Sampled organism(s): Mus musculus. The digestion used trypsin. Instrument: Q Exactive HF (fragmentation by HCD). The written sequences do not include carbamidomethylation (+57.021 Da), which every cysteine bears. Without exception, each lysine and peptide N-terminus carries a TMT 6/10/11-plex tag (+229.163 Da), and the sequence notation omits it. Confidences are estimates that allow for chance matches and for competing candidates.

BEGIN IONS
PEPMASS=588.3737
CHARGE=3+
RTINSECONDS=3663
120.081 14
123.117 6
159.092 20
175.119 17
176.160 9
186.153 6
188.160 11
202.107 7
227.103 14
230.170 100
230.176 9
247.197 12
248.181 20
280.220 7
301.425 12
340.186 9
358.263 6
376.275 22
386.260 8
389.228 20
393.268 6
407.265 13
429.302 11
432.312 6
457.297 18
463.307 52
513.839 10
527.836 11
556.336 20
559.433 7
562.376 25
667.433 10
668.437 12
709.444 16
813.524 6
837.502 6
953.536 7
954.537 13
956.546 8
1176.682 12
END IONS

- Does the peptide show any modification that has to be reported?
  No, there is none to report.

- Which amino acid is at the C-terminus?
  Lysine, K.

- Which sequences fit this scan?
  KPELQFVSK (very high)

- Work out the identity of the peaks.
  120.08 [immonium F]; 230.17 [cleaved tag]; 340.19 [int(PEL)]; 358.26 [y1-H2O]; 376.28 [y1]; 407.27 [b3²⁺]; 463.31 [y2]; 527.84 [b5²⁺]; 559.43 [a1]; 562.38 [y3]; 709.44 [y4]; 813.52 [b3]; 837.50 [y5]; 1176.68 [y8]